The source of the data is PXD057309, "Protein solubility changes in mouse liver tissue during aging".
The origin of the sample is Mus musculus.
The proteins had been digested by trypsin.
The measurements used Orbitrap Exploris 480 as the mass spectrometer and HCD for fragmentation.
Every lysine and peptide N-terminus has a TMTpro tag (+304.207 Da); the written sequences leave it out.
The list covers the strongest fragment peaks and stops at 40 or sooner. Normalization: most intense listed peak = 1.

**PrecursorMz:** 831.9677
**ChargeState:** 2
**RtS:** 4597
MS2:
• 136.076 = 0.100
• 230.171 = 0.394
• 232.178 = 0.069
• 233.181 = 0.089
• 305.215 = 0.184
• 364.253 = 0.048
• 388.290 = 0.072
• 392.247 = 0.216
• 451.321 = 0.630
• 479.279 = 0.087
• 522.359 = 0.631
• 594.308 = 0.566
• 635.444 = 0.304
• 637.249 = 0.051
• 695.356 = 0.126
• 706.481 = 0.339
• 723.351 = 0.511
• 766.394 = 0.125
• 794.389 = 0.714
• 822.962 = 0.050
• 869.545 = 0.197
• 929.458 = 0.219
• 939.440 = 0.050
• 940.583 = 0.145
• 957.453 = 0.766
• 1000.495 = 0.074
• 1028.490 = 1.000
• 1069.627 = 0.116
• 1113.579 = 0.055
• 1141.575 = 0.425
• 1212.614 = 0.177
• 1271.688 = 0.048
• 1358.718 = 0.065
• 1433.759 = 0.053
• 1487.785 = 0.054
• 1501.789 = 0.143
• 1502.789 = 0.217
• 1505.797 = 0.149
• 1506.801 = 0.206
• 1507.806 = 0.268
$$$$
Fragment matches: y1 +K = 451.32; y2 +A = 522.36; y3 +I = 635.44; y4 +A = 706.48; y5 +Y = 869.55; y6 +A = 940.58; y7 +E = 1069.63; y9 +SD = 1271.69; b1 +S = 392.25; b2 +S = 479.28; b3 +D = 594.31; b4 +E = 723.35; b5 +A = 794.39; b6 +Y = 957.45; b7 +A = 1028.49; b8 +I = 1141.58; b9 +A = 1212.61; b6-H2O = 939.44; a1 = 364.25; a4 = 695.36; a5 = 766.39; a6 = 929.46; a7 = 1000.50; a8 = 1113.58; parent-H2O 2+ = 822.96; immonium Y = 136.08; whole tag = 305.22
Assignment: SSDEAYAIAK [confident]
Modified residues: only the fixed ones; Theoretical neutral mass: 1661.9121 Da; Precursor error: +5.2 ppm; Protein: Succinate--CoA ligase [ADP-forming] subunit beta, mitochondrial (Sucla2, Q9Z2I9); Position in protein: 79-88; Species: Mus musculus; Measured neutral mass: 1661.921 Da